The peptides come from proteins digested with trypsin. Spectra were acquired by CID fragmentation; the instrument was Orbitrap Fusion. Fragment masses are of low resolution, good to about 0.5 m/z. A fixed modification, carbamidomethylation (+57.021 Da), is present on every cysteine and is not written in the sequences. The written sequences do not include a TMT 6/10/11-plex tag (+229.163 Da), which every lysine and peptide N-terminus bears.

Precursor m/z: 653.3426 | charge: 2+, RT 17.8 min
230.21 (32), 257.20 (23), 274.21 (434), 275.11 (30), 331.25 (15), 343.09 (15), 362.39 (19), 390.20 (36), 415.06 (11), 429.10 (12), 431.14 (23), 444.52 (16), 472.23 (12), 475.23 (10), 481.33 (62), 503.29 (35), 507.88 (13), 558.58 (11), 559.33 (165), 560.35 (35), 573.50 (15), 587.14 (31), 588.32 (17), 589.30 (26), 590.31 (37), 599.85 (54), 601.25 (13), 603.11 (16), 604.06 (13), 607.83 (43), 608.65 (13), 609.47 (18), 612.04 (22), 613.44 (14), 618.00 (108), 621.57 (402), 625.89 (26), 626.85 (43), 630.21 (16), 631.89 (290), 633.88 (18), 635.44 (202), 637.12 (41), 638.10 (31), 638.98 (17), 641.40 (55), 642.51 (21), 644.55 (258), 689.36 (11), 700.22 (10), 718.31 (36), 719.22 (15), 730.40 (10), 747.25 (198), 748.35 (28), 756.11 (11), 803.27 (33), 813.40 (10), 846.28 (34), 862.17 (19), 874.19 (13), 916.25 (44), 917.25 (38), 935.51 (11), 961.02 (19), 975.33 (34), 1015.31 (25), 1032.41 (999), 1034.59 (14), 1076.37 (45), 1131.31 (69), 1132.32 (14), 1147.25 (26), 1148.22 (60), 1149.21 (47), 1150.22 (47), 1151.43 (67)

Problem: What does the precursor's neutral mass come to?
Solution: 1304.671 Da, obtained as 2 × (m/z − 1.00728).

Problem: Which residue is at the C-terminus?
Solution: R, that is, arginine.

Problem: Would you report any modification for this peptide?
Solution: No, nothing to report.

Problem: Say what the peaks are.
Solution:
274.21,y2
803.27,y7
390.20,b1
503.29,b2
590.31,b3
718.31,b4
846.28,b5
1032.41,b7
1131.31,b8
257.20,y2-NH3
1015.31,b7-NH3
644.55,parent-H2O++
719.22,b4 isotope
1132.32,b8 isotope

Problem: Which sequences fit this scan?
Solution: CLSQQADVR
Confidence: 0.99